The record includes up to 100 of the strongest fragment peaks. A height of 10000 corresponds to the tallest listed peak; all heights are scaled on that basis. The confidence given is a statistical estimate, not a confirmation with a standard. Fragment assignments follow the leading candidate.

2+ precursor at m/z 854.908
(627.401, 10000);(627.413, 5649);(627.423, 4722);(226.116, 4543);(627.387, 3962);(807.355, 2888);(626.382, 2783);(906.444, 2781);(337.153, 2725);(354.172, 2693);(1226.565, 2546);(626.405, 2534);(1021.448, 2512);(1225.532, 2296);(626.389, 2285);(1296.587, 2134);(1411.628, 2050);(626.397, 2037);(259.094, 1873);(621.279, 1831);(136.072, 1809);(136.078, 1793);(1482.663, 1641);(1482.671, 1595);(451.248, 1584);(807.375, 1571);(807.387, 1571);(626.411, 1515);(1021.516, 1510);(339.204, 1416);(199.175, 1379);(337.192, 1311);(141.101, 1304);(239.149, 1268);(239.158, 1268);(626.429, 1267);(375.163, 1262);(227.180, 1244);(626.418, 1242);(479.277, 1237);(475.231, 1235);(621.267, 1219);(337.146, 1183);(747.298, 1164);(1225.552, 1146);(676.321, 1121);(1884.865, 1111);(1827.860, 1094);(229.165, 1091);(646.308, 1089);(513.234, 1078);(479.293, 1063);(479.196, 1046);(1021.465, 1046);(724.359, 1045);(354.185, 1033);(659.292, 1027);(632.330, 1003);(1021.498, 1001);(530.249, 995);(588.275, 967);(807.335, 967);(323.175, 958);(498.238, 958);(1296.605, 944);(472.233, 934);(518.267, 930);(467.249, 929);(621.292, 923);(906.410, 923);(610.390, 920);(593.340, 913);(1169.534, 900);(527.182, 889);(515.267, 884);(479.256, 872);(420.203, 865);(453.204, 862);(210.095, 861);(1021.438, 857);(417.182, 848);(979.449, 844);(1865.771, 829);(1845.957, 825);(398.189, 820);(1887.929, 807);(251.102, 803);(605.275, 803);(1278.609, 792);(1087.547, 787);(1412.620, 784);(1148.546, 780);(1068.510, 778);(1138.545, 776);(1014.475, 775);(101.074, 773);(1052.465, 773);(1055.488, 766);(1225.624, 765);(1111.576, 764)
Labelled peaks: y7 = 807.355, y9 = 1021.448, y11 = 1225.532, y12 = 1296.587, y13 = 1411.628, y6 = 621.279, y14 = 1482.663, a2 = 199.175, b2 = 227.180, y5-H2O = 472.233, y8 = 906.410, y12-H2O = 1278.609, y13 isotope = 1412.620
Putative IDs:
  ILADAGFDVWMGNSRG (90%)
Elemental formula: C75H113N21O23S
Calculated monoisotopic mass: 1707.8039 Da
Bond coverage: 8 of 15
Neutral mass: 1707.801 Da

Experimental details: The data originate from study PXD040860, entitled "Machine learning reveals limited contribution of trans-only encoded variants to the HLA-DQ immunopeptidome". The sample comes from Homo sapiens. Conditions of this sample: run type: fraction series; strain: IHW09075; material: HLA-homozygous B lymphoblastoid cells; medium: RPMI with 15% fetal bovine serum and sodium pyruvate; extract: HLA-DQ-bound peptides (SPVL3 antibody affinity eluate); fraction: RP-HPLC fraction 24. A protease was not used on the sample before the peptides were measured. For these measurements the instrument was TripleTOF 5600.